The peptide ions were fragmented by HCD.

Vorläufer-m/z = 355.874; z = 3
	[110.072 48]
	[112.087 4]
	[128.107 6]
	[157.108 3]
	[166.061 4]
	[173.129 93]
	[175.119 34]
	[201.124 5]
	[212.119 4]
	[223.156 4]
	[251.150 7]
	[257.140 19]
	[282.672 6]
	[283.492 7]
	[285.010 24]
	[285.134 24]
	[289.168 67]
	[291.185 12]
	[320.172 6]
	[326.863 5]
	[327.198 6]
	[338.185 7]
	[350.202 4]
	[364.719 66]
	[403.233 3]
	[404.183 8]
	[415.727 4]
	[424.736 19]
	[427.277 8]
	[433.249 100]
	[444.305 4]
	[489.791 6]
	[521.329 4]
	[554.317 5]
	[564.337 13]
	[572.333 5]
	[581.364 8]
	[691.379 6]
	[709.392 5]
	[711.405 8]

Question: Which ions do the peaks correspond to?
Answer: 175.119 y1 +R; 444.305 y3 +LR; 581.364 y4 +H; 291.185 y4^2; 364.719 y5^2 +F; 433.249 y6^2 +H; 289.168 y6^3; 489.791 y7^2 +L; 326.863 y7^3; 201.124 b2 +SL; 338.185 b3 +H; 157.108 y1-H2O; 427.277 y3-NH3; 564.337 y4-NH3; 282.672 y4-NH3^2; 711.405 y5-NH3; 424.736 y6-NH3^2; 320.172 b3-H2O; 173.129 a2; 350.202 p-NH3^3; 223.156 LH-CO internal; 251.150 LH internal; 257.140 HF-CO internal; 285.134 HF internal; 554.317 FHLR internal; 110.072 immonium H; 112.087 immonium R-NH3; 327.198 y7^3 M+1

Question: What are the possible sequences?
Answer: SLHFHLRR (0.99)